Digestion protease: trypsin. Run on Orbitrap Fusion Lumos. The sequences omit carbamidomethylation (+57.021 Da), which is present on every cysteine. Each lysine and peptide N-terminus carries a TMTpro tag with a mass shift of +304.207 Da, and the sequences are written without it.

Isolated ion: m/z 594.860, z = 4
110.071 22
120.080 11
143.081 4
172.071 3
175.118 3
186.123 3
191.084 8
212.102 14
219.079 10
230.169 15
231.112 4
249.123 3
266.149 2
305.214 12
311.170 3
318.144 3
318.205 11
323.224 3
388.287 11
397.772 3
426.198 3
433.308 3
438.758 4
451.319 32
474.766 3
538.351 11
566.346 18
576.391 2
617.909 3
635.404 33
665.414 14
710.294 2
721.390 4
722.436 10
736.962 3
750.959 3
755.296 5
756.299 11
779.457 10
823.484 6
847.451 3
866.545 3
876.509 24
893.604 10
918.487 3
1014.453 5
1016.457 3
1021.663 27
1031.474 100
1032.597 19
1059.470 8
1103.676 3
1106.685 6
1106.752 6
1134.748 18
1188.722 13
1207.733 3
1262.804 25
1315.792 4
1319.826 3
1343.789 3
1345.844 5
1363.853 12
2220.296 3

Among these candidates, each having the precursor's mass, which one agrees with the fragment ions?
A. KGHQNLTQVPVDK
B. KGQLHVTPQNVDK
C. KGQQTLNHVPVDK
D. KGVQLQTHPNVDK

D, KGVQLQTHPNVDK. Compare the matched b and y ions: 4 for A, 5 for B, 4 for C and 13 for D.

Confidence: 99%
What each peak is: 110.071 is imm(H); 305.214 is tag ion; 311.170 is internal-PNV; 397.772 is b2++; 426.198 is internal-PNVD; 433.308 is y1-H2O+; 438.758 is y5++; 451.319 is y1+; 566.346 is y2+; 665.414 is y3+; 750.959 is b8++; 779.457 is y4+; 876.509 is y5+; 893.604 is b3+; 1021.663 is b4+; 1106.752 is a5+; 1134.748 is b5+; 1262.804 is b6+; 1345.844 is b7-H2O+; 1363.853 is b7+